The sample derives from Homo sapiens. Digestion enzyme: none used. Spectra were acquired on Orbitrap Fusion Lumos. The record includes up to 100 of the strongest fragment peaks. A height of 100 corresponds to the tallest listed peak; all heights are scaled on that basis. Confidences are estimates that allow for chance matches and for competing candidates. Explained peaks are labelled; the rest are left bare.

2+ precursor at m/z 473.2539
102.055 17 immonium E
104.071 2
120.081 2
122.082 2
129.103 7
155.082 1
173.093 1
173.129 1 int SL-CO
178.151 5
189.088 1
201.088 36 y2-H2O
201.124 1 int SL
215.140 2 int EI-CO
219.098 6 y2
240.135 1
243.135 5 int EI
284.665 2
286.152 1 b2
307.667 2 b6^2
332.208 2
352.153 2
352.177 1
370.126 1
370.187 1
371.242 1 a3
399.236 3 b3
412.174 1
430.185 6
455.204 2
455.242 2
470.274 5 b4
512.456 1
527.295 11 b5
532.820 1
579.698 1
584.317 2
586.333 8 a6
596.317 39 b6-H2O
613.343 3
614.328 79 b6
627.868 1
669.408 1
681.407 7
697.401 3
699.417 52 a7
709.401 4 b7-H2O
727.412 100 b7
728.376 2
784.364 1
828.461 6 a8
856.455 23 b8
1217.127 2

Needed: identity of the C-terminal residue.
Alanine, written A.

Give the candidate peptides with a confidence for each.
1. REIAGSLEA 0.99

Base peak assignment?
m/z 727.412 represents b7, namely the first 7 residues (REIAGSL), charge 1+.

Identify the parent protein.
Conserved oligomeric Golgi complex subunit 2 (COG2, Q14746), residues 391 to 399.

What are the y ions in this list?
y2.

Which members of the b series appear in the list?
b2, b3, b4, b5, b6, b7 and b8.